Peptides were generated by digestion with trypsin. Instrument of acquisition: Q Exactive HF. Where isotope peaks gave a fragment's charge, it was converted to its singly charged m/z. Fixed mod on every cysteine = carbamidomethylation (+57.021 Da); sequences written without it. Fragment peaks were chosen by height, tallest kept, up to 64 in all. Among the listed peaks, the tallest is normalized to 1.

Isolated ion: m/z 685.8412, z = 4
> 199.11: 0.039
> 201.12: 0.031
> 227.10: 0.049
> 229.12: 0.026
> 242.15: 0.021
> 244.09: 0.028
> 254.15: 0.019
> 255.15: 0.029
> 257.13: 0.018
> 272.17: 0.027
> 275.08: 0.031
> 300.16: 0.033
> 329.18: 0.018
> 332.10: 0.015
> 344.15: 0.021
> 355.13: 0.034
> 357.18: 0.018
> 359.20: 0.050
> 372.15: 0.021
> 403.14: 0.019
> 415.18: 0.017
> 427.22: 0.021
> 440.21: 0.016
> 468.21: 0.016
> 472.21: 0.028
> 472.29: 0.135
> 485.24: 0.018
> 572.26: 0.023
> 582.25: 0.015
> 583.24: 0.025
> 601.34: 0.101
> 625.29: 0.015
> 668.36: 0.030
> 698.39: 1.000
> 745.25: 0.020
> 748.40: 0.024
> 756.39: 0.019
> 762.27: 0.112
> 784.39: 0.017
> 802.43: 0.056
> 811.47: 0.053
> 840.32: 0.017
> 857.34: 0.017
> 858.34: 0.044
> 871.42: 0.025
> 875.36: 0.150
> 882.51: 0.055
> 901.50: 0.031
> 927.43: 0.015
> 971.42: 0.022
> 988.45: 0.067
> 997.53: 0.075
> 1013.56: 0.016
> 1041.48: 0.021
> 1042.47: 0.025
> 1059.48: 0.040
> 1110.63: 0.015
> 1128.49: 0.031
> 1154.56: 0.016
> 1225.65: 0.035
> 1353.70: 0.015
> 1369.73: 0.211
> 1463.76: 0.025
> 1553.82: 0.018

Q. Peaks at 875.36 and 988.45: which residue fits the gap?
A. The observed gap, 113.09, agrees with the residue mass of leucine or isoleucine (L/I), 113.08.

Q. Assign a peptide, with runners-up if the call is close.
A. NCGATEELLASLQQDLDALPEISPR
P(correct): 0.99

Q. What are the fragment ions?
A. y2 272.17, y3 359.20, y4 472.29, y5 601.34, y6 698.39, y7 811.47, y8 882.51, y9 997.53, y11 1225.65, y12 1353.70, b2 275.08, b3 332.10, b4 403.14, b7 762.27, b8 875.36, b9 988.45, b10 1059.48, y2-17 255.15, y13-18 1463.76, b7-17 745.25, b8-18 857.34, b8-17 858.34, b9-17 971.42, b10-18 1041.48, b11-18 1128.49, int. PE-28 199.11, int. SL 201.12, int. PE 227.10, int. DL 229.12, int. LQ 242.15, int. QD 244.09, int. QQ 257.13, int. LDA 300.16, int. SLQ 329.18, int. DLD 344.15, int. QDL 357.18, int. QQD 372.15, int. DLDA 415.18, int. PEIS 427.22, int. QDLD 472.21, int. LQQD 485.24

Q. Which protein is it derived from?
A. Phosphoenolpyruvate carboxylase (ppc, A0ABY3Z4W4), residues 303 to 327.

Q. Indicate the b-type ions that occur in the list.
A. b2, b3, b4, b7, b8, b9 and b10.

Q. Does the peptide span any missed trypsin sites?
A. No missed cleavages.